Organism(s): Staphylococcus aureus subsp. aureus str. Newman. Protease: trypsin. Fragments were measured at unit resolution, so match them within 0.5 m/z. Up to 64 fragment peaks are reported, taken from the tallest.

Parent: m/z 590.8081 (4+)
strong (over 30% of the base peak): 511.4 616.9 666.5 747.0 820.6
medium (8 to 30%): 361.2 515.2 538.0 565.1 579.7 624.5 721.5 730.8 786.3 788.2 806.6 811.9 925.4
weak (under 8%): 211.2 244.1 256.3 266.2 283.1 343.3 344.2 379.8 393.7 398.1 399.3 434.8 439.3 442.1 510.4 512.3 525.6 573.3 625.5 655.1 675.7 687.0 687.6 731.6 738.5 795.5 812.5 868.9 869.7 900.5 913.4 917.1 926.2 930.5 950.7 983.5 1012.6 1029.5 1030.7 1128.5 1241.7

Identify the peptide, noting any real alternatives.
AEHSFDVNEVIK(+8.01)DFPILDQK(+8.01), probability 99%

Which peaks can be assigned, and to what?
* 283.1 = y2
* 511.4 = y4
* 624.5 = y5
* 721.5 = y6
* 361.2 = y6 2+
* 434.8 = y7 2+
* 983.5 = y8
* 616.9 = y10 2+
* 666.5 = y11 2+
* 788.2 = y13 2+
* 786.3 = b7
* 393.7 = b7 2+
* 1029.5 = b9
* 515.2 = b9 2+
* 1128.5 = b10
* 565.1 = b10 2+
* 1241.7 = b11
* 747.0 = b13 2+
* 820.6 = b14 2+
* 868.9 = b15 2+
* 579.7 = b15 3+
* 925.4 = b16 2+
* 811.9 = b14-H2O 2+ or b14-NH3 2+
* 512.3 = y4 iso1
* 625.5 = y5 iso1
* 1030.7 = b9 iso1

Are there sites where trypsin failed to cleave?
None.

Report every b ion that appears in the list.
b7, b9, b10, b11, b13, b14, b15 and b16.

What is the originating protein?
Probable cysteine desulfurase (csd, P63518), residues 2 to 21.